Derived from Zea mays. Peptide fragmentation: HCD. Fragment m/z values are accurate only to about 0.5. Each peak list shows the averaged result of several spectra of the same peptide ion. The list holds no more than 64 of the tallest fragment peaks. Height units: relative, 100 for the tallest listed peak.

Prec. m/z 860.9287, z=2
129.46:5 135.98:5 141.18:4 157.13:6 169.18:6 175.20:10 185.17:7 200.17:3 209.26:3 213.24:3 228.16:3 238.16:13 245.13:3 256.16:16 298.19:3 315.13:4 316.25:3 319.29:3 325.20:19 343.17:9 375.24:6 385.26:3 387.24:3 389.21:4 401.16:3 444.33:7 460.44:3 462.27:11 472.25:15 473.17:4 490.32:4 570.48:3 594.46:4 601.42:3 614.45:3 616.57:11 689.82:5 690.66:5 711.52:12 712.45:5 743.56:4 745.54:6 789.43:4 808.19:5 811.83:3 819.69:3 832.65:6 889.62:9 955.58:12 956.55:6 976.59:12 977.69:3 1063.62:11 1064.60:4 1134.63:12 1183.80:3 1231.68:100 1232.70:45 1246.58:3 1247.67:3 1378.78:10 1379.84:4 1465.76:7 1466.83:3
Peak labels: 175.20 y1; 185.17 b2; 228.16 a3; 238.16 b3-H2O; 256.16 b3; 325.20 b4-H2O; 343.17 b4; 375.24 y3; 462.27 a5; 472.25 b5-H2O; 473.17 b5-H2O isotope; 490.32 b5; 614.45 y5-H2O; 616.57 y12++; 745.54 y6; 889.62 y8; 976.59 y9; 977.69 y9 isotope; 1063.62 y10; 1064.60 y10 isotope; 1134.63 y11; 1231.68 y12; 1232.70 y12 isotope; 1378.78 y13; 1379.84 y13 isotope; 1465.76 y14; 1466.83 y14 isotope
Sequences that fit:
  SPASFPASSGSLQEVTR | 0.99
Mods: none
Elemental formula: C73H117N21O27
Calculated monoisotopic mass: 1719.8428 Da